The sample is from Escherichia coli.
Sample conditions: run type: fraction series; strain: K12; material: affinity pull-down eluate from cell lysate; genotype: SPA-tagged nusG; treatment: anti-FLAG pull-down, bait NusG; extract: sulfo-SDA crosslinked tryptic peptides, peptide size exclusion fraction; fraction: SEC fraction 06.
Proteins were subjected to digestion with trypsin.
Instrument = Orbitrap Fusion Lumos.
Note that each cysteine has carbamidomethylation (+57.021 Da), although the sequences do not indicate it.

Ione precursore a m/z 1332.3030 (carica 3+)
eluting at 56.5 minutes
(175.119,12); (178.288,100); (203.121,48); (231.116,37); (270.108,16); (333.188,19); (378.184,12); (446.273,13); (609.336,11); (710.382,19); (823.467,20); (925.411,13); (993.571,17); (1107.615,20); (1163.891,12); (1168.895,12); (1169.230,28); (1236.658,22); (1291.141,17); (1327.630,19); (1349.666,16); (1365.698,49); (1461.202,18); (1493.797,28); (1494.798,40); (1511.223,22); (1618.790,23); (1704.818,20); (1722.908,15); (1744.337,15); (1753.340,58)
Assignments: y1 (175.12) | y3 (333.19) | y4 (446.27) | y5 (609.34) | y6 (710.38) | y7 (823.47) | y9 (993.57) | y10 (1107.62) | y11 (1236.66) | y12 (1365.70) | y13 (1493.80) | b2 (231.12) | b3 (378.18) | a2 (203.12) | int(PGD) (270.11) | y13 13C (1494.80)
Best candidate: VMFNPGDTITSHDGWQMQVEEVKEENGLLTYIGTR
Conf.: 0.90
PTMs: none; Molecular formula: C174H268N46O58S2; Calculated mass: 3993.8877 Da; Matched intensity: 50%; Backbone bonds with an ion: 13 of 34; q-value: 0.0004; Source protein: RNA polymerase-associated protein RapA (rapA, P60241); Protein's organism: Escherichia coli; Order not shown by the fragments: V1-M2, N4-V22, G27-L28, G33-T34